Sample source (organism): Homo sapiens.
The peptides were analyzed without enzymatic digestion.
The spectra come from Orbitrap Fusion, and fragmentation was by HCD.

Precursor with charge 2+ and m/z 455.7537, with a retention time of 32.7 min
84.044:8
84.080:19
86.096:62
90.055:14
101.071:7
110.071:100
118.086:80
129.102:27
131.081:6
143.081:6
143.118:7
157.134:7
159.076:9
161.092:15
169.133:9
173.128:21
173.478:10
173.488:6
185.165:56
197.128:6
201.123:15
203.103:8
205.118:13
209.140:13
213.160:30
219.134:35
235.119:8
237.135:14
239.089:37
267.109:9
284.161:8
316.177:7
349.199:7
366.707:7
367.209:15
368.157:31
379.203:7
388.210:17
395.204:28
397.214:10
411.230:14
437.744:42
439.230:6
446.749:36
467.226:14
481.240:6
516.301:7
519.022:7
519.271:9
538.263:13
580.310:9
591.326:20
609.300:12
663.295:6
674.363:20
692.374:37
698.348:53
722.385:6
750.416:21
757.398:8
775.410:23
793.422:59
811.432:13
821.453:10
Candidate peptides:
- GTVHPVTTV | confident, 98%
Formula: C40H67N11O13 | Error: +0.9 ppm | Matched intensity: 46% | Bond coverage: 5 of 8 | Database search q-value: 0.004 | Source protein: Protein mono-ADP-ribosyltransferase PARP12 (PARP12, Q9H0J9) | Organism: Homo sapiens | Residues the ladder does not order: G1-T2, V3-H4, P5-V6
Fragment matches: 110.071 is Imm-H, 118.086 is y1, 131.081 is a2, 159.076 is b2, 169.133 is internal PV-CO, 197.128 is internal PV, 201.123 is y2-H2O, 203.103 is internal TT, 209.140 is internal VH-CO, 219.134 is y2, 235.119 is internal HP, 237.135 is internal VH, 367.209 is a4, 388.210 is b8-H2O^2, 395.204 is b4, 397.214 is b8^2, 446.749 is p-H2O^2, 516.301 is y5, 591.326 is b6, 674.363 is b7-H2O, 692.374 is b7, 775.410 is b8-H2O, 793.422 is b8
Probably co-isolated: VLTEHVAAA, charge 2, m/z 455.75; its peaks: 90.055 is y1, 161.092 is y2, 213.160 is b2, 580.310 is b5, 698.348 is y7, 750.416 is b7, 811.432 is y8, 821.453 is b8